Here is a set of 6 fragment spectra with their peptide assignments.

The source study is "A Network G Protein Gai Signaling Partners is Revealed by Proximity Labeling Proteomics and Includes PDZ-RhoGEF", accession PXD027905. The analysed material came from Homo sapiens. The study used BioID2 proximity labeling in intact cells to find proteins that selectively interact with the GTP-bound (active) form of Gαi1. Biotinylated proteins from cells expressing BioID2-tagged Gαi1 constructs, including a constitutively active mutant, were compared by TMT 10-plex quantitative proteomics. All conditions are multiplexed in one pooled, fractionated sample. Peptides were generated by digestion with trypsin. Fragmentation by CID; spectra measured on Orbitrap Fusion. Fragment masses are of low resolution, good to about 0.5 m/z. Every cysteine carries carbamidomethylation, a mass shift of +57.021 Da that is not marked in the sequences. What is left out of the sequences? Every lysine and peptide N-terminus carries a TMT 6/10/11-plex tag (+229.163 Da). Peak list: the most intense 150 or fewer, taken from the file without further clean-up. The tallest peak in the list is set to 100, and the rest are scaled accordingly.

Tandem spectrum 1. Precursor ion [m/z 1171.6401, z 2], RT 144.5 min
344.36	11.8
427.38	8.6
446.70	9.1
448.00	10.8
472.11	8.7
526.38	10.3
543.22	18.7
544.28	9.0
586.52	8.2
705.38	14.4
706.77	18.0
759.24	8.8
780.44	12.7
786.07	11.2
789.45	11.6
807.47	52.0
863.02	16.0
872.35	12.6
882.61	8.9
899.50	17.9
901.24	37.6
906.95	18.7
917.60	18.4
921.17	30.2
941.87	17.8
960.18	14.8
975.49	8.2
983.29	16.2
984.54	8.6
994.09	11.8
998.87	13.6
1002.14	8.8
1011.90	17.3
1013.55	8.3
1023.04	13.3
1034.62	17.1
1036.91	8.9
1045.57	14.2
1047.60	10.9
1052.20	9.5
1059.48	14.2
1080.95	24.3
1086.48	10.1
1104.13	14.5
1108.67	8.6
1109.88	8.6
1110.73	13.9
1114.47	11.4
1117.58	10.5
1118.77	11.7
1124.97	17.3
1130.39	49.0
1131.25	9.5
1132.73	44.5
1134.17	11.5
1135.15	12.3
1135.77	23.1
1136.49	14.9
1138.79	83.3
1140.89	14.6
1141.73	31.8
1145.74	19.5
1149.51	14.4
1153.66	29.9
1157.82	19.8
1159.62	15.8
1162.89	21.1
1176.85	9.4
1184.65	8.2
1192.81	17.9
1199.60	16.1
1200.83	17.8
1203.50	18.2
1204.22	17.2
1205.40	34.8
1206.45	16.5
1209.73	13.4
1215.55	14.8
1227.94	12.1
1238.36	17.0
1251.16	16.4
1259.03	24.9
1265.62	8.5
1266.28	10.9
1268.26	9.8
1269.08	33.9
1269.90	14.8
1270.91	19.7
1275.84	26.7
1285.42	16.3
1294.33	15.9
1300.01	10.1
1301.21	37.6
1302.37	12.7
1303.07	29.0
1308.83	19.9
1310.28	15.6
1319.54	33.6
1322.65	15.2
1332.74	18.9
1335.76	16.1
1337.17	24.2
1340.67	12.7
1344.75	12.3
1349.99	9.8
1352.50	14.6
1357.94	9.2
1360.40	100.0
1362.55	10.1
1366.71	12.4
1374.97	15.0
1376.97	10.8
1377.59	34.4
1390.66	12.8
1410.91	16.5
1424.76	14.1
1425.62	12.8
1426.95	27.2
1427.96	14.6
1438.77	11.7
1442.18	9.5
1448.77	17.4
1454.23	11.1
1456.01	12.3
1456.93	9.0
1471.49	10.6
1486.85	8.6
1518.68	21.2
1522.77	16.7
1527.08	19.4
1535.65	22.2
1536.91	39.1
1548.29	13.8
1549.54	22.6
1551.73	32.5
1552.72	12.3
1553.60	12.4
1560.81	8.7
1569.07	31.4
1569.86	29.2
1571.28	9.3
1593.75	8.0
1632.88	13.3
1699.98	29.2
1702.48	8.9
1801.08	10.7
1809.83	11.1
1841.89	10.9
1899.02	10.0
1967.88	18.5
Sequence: VDVTYPAGFMDVISIEK
Assignment confidence: 0.90
Calculated monoisotopic mass: 2341.2645 Da | Organism: Homo sapiens
Ions assigned:
705.38 y4
917.60 y6 +VI
1438.77 y11
1535.65 y12 +P
1899.02 y15 +VTY
543.22 b3 +VDV
807.47 b5 +TY
975.49 b7 +PA
789.45 b5-H2O
1162.89 p-H2O(2+)
544.28 b3+i

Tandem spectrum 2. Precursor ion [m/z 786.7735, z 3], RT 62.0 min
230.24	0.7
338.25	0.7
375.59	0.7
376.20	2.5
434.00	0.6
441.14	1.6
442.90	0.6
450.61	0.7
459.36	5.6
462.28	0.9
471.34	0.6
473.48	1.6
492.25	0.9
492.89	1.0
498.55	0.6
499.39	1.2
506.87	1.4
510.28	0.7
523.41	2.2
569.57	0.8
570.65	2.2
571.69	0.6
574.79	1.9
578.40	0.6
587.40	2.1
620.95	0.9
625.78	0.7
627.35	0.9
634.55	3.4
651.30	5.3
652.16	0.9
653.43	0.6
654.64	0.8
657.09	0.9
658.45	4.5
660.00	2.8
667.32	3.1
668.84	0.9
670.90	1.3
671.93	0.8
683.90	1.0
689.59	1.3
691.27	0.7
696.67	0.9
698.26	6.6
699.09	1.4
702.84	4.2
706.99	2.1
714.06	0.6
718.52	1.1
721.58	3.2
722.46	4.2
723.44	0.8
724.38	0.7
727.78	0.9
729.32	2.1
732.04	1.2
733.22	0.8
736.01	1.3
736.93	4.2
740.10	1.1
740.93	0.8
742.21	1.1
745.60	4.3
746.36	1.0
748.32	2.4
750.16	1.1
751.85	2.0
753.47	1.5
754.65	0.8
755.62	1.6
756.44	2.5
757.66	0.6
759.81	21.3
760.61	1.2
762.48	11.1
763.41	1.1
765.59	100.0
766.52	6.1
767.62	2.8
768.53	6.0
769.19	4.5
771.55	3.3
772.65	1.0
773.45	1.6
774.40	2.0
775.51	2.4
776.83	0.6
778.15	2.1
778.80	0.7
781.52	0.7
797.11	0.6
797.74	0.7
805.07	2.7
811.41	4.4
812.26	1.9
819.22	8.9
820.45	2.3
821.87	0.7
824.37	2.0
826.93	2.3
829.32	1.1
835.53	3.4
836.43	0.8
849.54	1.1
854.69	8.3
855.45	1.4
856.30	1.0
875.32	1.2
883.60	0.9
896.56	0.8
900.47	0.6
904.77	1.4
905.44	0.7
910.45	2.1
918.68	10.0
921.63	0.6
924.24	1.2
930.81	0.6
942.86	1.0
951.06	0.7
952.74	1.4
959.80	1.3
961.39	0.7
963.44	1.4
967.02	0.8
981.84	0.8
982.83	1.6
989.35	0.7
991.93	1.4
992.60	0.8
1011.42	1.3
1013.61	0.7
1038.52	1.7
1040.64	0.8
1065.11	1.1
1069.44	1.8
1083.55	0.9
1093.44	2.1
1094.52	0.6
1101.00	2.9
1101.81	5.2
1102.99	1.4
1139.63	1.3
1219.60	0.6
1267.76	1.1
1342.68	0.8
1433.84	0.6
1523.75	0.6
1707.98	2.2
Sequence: RLQQQQQQQQLAQM[Oxidation]K
Assignment confidence: 0.99
Calculated monoisotopic mass: 2357.3003 Da | Organism: Homo sapiens
Ions assigned:
376.20 y1 +K
523.41 y2 +M[Oxidation]
651.30 y3 +Q
722.46 y4 +A
835.53 y5 +L
570.65 b7(2+)
762.48 b10(2+) +QQQ
819.22 b11(2+) +L
1707.98 b12 +A
854.69 b12(2+)
918.68 b13(2+) +Q
652.16 y3+i
723.44 y4+i
836.43 y5+i

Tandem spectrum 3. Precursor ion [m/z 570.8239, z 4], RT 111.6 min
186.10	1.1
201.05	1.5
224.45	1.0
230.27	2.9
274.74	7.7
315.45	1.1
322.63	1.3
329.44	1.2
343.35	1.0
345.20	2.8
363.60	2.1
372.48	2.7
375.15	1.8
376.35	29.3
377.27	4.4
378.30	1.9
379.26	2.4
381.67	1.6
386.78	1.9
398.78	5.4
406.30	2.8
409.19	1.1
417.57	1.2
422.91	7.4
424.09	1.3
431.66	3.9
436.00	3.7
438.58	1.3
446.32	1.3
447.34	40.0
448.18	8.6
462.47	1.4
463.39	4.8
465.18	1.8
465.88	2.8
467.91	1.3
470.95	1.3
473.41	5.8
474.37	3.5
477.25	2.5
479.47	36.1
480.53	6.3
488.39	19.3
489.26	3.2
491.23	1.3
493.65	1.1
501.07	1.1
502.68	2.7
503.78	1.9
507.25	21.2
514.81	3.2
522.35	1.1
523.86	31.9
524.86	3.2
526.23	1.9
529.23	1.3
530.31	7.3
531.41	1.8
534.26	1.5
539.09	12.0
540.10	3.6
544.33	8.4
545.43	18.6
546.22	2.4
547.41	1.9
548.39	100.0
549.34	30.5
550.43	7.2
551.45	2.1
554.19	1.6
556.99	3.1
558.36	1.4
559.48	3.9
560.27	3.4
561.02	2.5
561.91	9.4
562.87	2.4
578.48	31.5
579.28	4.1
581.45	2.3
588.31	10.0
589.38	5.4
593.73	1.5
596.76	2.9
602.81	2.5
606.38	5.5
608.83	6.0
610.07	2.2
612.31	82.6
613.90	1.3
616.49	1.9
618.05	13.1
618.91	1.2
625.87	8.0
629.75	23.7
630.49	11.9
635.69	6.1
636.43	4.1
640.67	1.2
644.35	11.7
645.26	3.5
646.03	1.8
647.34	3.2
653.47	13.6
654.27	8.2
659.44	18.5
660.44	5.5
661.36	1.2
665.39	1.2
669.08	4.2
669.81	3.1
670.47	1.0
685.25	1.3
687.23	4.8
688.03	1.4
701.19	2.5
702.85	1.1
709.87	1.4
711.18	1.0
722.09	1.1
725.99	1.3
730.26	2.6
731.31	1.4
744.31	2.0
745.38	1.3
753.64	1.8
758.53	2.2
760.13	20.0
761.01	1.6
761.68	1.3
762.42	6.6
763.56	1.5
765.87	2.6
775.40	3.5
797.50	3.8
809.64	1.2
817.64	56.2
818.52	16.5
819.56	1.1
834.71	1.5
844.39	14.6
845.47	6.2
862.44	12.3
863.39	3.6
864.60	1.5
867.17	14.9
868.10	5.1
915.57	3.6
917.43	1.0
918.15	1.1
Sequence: LEGDMSLADKDVTAK
Assignment confidence: 0.99
Calculated monoisotopic mass: 2279.2651 Da | Organism: Homo sapiens
Ions assigned:
376.35 y1 +K
447.34 y2 +A
548.39 y3 +T
762.42 y5 +DV
618.05 y7(2+) +DK
653.47 y8(2+) +A
644.35 b4
775.40 b5 +M
862.44 b6 +S
488.39 b7(2+) +L
523.86 b8(2+) +A
760.13 b10(2+) +DK
817.64 b11(2+) +D
867.17 b12(2+) +V
630.49 y4-NH3
844.39 b6-H2O
479.47 b7-H2O(2+)
377.27 y1+i
448.18 y2+i
549.34 y3+i
645.26 b4+i
763.56 y5+i
845.47 b6-H2O+i
863.39 b6+i

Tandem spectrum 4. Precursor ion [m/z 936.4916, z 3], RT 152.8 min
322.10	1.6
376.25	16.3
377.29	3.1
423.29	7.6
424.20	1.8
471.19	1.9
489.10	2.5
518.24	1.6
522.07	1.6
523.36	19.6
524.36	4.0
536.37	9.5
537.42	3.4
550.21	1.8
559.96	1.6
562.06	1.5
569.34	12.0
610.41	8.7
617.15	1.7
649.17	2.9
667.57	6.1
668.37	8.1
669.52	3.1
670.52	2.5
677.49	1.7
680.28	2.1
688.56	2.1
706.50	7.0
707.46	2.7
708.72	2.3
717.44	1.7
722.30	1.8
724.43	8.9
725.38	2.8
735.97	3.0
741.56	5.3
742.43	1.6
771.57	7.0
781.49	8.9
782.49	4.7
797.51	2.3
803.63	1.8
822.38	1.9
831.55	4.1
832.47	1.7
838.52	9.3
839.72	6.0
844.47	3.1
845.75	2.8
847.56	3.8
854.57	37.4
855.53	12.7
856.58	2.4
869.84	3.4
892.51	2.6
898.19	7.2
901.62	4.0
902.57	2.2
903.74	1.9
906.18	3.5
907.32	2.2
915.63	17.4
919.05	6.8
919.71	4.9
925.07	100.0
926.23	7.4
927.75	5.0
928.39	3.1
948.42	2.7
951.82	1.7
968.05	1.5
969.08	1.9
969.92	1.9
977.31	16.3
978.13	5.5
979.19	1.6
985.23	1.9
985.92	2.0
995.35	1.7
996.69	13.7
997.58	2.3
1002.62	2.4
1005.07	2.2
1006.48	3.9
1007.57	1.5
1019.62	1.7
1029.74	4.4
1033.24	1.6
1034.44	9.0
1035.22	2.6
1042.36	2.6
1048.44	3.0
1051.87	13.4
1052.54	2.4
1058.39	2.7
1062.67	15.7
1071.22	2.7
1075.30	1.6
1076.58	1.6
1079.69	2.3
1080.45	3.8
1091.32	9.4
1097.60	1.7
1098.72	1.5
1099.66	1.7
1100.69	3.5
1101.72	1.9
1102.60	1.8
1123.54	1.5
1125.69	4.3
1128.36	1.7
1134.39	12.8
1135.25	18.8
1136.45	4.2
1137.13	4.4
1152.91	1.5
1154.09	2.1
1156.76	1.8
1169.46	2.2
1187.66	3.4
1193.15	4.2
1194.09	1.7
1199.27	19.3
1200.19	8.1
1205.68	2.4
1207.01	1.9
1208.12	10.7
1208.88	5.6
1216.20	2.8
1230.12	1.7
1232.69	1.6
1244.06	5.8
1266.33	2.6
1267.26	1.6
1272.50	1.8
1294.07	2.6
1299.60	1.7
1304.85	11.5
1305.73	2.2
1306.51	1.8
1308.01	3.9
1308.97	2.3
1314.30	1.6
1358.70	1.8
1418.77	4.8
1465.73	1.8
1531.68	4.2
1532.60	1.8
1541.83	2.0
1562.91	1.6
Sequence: LDLVAIPDFEAGAMENWGLLTFR
Assignment confidence: 0.99
Calculated monoisotopic mass: 2806.4567 Da | Organism: Homo sapiens
Ions assigned:
423.29 y3 +TFR
536.37 y4 +L
706.50 y6 +GL
1006.48 y8 +NW
977.31 y17(2+)
1034.44 y18(2+) +I
741.56 b5
854.57 b6 +I
1541.83 b13
1051.87 b17(2+)
724.43 y13-H2O(2+) or b5-NH3
424.20 y3+i
537.42 y4+i
742.43 b5+i
855.53 b6+i
1007.57 y8+i

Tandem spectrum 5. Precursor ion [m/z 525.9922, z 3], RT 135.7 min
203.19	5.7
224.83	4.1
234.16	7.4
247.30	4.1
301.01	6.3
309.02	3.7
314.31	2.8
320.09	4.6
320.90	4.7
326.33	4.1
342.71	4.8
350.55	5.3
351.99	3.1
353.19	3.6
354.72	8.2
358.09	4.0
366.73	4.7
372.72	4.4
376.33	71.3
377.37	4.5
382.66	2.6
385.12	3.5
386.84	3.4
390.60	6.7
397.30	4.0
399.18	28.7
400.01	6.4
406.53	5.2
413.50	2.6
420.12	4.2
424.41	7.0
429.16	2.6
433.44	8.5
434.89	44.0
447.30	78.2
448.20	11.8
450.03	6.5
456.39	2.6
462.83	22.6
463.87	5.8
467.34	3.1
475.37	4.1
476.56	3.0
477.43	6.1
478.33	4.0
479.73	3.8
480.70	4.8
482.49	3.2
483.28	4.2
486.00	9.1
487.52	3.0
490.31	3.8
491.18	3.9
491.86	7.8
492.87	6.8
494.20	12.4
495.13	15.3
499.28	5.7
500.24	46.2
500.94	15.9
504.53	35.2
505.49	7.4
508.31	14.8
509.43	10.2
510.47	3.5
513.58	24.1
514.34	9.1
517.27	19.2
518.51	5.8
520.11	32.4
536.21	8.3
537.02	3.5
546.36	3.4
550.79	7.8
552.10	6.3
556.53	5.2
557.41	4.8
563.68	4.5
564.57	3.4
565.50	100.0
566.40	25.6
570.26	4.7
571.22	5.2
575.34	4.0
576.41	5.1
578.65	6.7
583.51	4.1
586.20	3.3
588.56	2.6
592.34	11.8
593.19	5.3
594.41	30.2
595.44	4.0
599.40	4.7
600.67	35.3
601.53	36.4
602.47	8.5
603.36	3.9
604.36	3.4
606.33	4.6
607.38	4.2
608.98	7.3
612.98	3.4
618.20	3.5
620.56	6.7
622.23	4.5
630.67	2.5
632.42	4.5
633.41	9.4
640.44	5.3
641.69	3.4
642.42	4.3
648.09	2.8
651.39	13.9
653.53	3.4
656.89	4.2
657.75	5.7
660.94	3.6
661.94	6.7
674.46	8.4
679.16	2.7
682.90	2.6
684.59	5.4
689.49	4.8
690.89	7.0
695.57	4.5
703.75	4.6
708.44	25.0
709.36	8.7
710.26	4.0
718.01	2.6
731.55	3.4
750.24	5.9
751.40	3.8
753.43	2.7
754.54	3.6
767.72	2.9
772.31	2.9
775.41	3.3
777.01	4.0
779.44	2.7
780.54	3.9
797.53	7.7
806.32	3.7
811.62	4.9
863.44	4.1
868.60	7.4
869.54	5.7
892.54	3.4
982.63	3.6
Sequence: VIQNLANFAK
Assignment confidence: 0.99
Calculated monoisotopic mass: 1574.9550 Da | Organism: Homo sapiens
Ions assigned:
376.33 y1 +K
447.30 y2 +A
594.41 y3 +F
708.44 y4 +N
354.72 y4(2+)
892.54 y6 +LA
797.53 b5
399.18 b5(2+)
868.60 b6 +A
434.89 b6(2+)
982.63 b7 +N
565.50 b8(2+) +F
600.67 b9(2+) +A
520.11 p-H2O(3+)
377.37 y1+i
448.20 y2+i
595.44 y3+i
709.36 y4+i

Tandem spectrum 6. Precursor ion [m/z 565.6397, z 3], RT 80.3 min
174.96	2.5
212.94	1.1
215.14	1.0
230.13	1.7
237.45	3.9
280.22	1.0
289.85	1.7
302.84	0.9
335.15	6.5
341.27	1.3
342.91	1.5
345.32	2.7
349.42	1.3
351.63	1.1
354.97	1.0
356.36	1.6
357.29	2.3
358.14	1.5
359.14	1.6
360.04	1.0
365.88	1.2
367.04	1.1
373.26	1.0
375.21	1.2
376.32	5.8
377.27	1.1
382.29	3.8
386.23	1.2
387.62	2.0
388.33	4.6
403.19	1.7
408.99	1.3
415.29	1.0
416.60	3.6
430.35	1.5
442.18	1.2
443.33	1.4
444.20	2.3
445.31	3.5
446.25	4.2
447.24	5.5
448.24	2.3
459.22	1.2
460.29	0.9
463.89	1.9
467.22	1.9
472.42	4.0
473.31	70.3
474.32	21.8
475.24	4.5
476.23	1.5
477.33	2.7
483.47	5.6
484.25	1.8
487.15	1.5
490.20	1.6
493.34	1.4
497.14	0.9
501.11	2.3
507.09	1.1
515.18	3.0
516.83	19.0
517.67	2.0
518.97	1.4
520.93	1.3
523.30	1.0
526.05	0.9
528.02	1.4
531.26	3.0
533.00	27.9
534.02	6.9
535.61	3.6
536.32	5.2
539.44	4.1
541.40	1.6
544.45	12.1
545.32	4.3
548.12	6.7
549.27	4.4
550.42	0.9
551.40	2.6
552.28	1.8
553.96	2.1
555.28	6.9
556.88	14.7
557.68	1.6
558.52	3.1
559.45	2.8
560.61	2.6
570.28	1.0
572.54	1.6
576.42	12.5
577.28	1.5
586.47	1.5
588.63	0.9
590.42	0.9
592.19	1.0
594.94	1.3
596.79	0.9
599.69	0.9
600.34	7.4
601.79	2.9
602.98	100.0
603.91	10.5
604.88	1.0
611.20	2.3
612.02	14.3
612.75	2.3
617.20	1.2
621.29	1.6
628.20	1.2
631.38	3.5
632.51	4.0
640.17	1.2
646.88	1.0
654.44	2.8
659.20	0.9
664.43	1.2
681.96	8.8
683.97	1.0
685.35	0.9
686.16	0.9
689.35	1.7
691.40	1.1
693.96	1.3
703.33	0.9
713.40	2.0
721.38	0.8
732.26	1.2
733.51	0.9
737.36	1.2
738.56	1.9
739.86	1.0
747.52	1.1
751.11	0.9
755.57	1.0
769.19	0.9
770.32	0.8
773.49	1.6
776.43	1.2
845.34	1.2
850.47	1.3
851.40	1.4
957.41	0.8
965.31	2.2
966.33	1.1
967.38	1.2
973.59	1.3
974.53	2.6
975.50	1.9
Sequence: SM[Oxidation]EASVDVSAPK
Assignment confidence: 0.99
Calculated monoisotopic mass: 1693.8962 Da | Organism: Homo sapiens
Ions assigned:
376.32 y1 +K
473.31 y2 +P
544.45 y3 +A
631.38 y4 +S
533.00 b8(2+)
576.42 b9(2+) +S
612.02 b10(2+) +A
446.25 b2-H2O
602.98 b10-H2O(2+)
377.27 y1+i
474.32 y2+i
545.32 y3+i